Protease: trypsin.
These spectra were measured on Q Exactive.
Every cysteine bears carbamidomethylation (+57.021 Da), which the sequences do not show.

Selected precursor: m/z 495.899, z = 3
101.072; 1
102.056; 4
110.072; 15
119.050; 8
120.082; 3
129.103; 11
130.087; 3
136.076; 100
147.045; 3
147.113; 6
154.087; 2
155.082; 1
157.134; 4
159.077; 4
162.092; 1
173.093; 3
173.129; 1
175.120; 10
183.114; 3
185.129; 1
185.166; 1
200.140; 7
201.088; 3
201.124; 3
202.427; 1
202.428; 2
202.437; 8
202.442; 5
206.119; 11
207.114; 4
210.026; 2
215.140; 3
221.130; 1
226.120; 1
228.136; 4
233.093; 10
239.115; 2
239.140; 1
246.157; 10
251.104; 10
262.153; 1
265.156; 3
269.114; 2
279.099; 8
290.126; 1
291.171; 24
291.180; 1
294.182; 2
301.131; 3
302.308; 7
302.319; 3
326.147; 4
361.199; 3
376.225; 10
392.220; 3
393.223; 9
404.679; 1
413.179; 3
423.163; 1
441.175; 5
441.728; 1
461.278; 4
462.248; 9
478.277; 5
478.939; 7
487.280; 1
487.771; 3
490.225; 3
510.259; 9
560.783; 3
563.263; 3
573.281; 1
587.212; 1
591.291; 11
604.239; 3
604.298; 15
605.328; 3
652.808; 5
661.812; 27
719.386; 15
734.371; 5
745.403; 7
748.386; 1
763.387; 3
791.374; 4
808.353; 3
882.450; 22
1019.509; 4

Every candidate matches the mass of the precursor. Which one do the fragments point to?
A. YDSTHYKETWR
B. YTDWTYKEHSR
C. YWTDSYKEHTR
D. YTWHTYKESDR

The answer is A. Matched b and y ions by option: 14 for A, 3 for B, 3 for C and 2 for D.

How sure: 0.99
Annotation:
102.056  imm E
110.072  imm H
136.076  imm Y
175.120  y1
239.115  TH internal
251.104  a2
279.099  b2
301.131  HY internal
326.147  STH internal
361.199  y2
441.175  DSTH internal
441.728  y6++
462.248  y3
490.225  prec-NH3+++
510.259  y7++
560.783  y8++
573.281  y4-H2O
591.291  y4
604.239  b5
604.298  y9++
652.808  y10-H2O++
661.812  y10++
719.386  y5
882.450  y6
1019.509  y7